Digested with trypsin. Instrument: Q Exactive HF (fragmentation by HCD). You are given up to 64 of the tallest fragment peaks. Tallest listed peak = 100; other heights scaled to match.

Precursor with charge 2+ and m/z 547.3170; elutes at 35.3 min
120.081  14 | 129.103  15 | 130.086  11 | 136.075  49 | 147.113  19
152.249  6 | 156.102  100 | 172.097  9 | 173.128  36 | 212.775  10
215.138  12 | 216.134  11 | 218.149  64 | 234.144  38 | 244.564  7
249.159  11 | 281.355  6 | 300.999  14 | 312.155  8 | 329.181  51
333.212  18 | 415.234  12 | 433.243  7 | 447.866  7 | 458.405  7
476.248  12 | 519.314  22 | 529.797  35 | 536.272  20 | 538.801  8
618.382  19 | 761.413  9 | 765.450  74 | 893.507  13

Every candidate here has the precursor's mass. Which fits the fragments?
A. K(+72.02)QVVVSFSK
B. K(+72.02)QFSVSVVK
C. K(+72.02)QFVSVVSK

K(+72.02)QFVSVVSK, candidate C. b and y ions matched in the spectrum: 5 for A, 6 for B and 10 for C.

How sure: 90%
Explained peaks: 147.113 -> y1, 234.144 -> y2, 333.212 -> y3, 519.314 -> y5, 618.382 -> y6, 765.450 -> y7, 893.507 -> y8, 329.181 -> b2, 476.248 -> b3, 761.413 -> b6, 129.103 -> y1-H2O, 130.086 -> y1-NH3, 216.134 -> y2-H2O, 312.155 -> b2-NH3, 173.128 -> a1, 538.801 -> precursor-NH3++, 433.243 -> int. FVSV, 120.081 -> imm. F